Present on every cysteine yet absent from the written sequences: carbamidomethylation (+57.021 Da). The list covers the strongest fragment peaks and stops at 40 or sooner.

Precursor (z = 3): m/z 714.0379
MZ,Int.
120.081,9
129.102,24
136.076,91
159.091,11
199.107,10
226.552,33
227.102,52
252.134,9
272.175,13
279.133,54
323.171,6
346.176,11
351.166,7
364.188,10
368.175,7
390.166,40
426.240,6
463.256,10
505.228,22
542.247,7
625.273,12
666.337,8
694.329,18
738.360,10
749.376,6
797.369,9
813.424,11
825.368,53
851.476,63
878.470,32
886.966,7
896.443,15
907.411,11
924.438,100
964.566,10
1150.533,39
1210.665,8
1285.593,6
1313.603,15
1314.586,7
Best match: QPAAFCGVVGFKPSYGLVSR
Est. probability: 60%
Other contenders: something else [40%]
Precursor neutral mass: 2139.092 Da
Marked peaks:
120.08	imm(F)
136.08	imm(Y)
351.17	b(4)-17
813.42	y(15)^2
878.47	y(8)
886.97	y(16)^2
1210.67	y(11)

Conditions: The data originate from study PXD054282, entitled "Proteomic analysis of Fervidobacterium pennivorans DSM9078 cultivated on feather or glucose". The biological material was derived from Fervidobacterium pennivorans DSM 9078. The peptides come from proteins digested with trypsin. Run on Orbitrap Exploris 480.